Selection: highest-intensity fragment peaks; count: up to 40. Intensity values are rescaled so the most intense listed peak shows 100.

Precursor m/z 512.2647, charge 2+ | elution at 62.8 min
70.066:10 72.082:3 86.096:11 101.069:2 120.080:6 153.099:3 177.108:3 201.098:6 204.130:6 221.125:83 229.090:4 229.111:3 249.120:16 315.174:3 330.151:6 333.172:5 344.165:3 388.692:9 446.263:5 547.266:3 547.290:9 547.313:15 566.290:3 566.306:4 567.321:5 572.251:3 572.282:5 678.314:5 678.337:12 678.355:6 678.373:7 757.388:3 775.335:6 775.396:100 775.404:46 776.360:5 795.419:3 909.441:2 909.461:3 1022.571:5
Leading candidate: TFPMTLEGK
Match confidence: 99%
Modified residues: none | Elemental formula: C46H74N10O14S | Backbone bonds with an ion: 6 of 8 | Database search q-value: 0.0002 | Source protein: Transcription elongation factor GreA (greA, A5VKU7) | Residues: 6-14 | Organism: Limosilactobacillus reuteri | Neutral mass: 1022.515 Da
Peak labels: imm(P) (70.066), imm(L/I) (86.096), imm(F) (120.080), y2 (204.130), a2 (221.125), b2 (249.120), y3-H2O (315.174), internal-PMT (330.151), y3 (333.172), y4 (446.263), y5 (547.313), internal-PMTLE (572.282), y6 (678.355), y7-H2O (757.388), y7 (775.404)

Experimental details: The study characterizes membrane vesicles shed by Lactobacillus species and compares the protein content of purified vesicles with that of the producing cell pellets. Vesicles and pellets were harvested at 60 h from anaerobic MRS cultures in biological triplicate and analysed by shotgun proteomics. Sample conditions: organism: Lactobacillus reuteri; strain: ATCC 23272; material: cell pellet; time: 60 h growth; medium: MRS broth, anaerobic. Proteolytic enzyme: trypsin. Recorded on TripleTOF 5600.